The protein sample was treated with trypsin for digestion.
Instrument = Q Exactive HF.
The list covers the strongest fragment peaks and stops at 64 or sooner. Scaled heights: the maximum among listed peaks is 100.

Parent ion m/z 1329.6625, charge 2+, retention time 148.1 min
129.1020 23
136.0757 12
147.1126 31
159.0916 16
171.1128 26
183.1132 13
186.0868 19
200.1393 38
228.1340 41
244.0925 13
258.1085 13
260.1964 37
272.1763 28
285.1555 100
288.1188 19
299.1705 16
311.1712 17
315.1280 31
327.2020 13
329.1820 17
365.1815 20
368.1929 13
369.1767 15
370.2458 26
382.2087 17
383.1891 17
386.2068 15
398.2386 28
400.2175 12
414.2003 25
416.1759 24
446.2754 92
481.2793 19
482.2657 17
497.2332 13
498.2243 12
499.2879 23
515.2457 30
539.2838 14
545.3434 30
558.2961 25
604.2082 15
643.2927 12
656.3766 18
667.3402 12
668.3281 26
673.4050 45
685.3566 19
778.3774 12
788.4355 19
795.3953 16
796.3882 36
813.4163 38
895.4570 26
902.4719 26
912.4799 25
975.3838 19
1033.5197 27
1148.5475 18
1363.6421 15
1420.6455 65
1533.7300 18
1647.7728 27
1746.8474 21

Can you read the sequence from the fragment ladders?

At charge 2+, a precursor m/z of 1329.6625 gives a neutral mass of 2657.310 Da.

The y series is read from the C-terminus and starts from water plus a proton (19.018):
y1 147.1126: +128.0948 = K
y2 260.1964: +113.0838 = L/I
y3 446.2754: +186.0790 = W
y4 545.3434: +99.0680 = V
y5 673.4050: +128.0616 = Q
y6 788.4355: +115.0305 = D
y7 902.4719: +114.0364 = N
y8 1033.5197: +131.0478 = M
y9 1148.5475: +115.0278 = D
y11 1363.6421: +215.0946 = a gap, perhaps N + T, or Q + S
y12 1420.6455: +57.0034 = G
y13 1533.7300: +113.0845 = L/I
y14 1647.7728: +114.0428 = N
y15 1746.8474: +99.0746 = V
The whole peptide (MH+) lies 911.47 above the last y ion, matching a gap of unknown composition

From the N-terminus, the b series, with one proton (1.007) as its origin:
b2 171.1128: +170.1055 = a gap, perhaps A + V, or G + L/I
b3 285.1555: +114.0427 = N
b4 398.2386: +113.0831 = L/I
b5 499.2879: +101.0493 = T
b(n) 685.3566: +186.0687 = a gap, perhaps W, or A + D, or E + G
b(n) 813.4163: +128.0597 = Q
b(n) 912.4799: +99.0636 = V

These singly charged ions give only part of the sequence: (170.1055 Da)NLT(186.0687 Da)QVVNLG(215.0946 Da)DMNDQVWLK. Mass does not tell L from I, so L stands for either.

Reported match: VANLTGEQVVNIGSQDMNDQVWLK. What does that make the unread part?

The gap of 170.1055 is VA, calculated 170.106.
The gap of 186.0687 is GE, calculated 186.064.
The gap of 215.0946 is SQ, calculated 215.091.
Its calculated mass is 2657.312 Da, and the precursor gives 2657.310.

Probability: 99%
Labelled peaks:
m/z 147.1126: y(1)
m/z 260.1964: y(2)
m/z 446.2754: y(3)
m/z 545.3434: y(4)
m/z 673.4050: y(5)
m/z 788.4355: y(6)
m/z 902.4719: y(7)
m/z 1033.5197: y(8)
m/z 1148.5475: y(9)
m/z 1363.6421: y(11)
m/z 1420.6455: y(12)
m/z 1533.7300: y(13)
m/z 1647.7728: y(14)
m/z 1746.8474: y(15)
m/z 171.1128: b(2)
m/z 285.1555: b(3)
m/z 398.2386: b(4)
m/z 499.2879: b(5)
m/z 685.3566: b(7)
m/z 813.4163: b(8)
m/z 912.4799: b(9)
m/z 129.1020: y(1)-H2O
m/z 656.3766: y(5)-NH3
m/z 481.2793: b(5)-H2O
m/z 482.2657: b(5)-NH3
m/z 539.2838: b(6)-NH3
m/z 667.3402: b(7)-H2O
m/z 668.3281: b(7)-NH3
m/z 795.3953: b(8)-H2O
m/z 796.3882: b(8)-NH3
m/z 895.4570: b(9)-NH3
m/z 370.2458: a(4)
m/z 186.0868: internal AN
m/z 200.1393: internal NL-CO
m/z 228.1340: internal NL
m/z 244.0925: internal QD
m/z 258.1085: internal EQ
m/z 288.1188: internal TGE
m/z 299.1705: internal ANL
m/z 311.1712: internal NLT-H2O
m/z 315.1280: internal GEQ
m/z 327.2020: internal QVV
m/z 329.1820: internal NLT
m/z 400.2175: internal ANLT
m/z 414.2003: internal GEQV
m/z 416.1759: internal TGEQ
m/z 159.0916: immonium W